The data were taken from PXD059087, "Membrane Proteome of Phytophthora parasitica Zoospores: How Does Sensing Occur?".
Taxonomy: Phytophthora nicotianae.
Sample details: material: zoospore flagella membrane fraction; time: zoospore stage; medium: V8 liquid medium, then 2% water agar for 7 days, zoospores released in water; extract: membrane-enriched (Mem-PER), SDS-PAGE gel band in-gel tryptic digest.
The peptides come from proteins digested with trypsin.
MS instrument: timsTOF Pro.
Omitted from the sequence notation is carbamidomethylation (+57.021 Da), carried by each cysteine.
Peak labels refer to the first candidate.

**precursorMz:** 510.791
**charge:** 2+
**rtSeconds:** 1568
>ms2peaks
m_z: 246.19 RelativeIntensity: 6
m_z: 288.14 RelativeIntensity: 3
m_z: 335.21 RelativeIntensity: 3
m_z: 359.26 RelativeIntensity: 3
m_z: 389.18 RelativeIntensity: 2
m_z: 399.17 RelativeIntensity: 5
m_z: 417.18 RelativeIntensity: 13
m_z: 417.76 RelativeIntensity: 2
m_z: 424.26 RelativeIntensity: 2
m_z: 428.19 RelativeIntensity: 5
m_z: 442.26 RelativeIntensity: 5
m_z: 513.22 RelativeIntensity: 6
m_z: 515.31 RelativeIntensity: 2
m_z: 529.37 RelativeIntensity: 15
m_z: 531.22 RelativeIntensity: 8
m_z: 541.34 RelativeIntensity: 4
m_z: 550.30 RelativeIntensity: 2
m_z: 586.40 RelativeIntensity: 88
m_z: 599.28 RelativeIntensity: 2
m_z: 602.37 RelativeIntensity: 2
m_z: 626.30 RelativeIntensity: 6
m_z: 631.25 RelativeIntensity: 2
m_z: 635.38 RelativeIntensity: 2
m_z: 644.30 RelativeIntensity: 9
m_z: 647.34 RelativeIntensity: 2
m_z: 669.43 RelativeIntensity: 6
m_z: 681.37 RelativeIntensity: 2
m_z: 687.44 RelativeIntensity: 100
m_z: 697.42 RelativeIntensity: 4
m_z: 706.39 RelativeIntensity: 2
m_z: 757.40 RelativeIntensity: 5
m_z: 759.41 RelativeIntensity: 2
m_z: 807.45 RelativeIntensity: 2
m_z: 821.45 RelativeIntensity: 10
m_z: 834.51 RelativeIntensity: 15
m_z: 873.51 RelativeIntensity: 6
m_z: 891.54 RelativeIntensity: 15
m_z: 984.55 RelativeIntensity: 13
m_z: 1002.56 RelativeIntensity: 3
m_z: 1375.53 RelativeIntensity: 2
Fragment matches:
359.26 y3
529.37 y5
586.40 y6
687.44 y7
834.51 y8
417.76 y8^2+
891.54 y9
669.43 y7-18
335.21 y7-18^2+
873.51 y9-18
417.18 b4-18
531.22 b6-18
644.30 b7-18
757.40 b8-18
Putative peptide: EGFTGGLIVK
Conf.: secure
Elemental formula: C47H77N11O14
Share of listed intensity explained: 75%
Backbone bonds with an ion: 6 of 9
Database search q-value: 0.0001
Neutral mass: 1019.567 Da
Order not shown by the fragments: G6-L7, I8-K10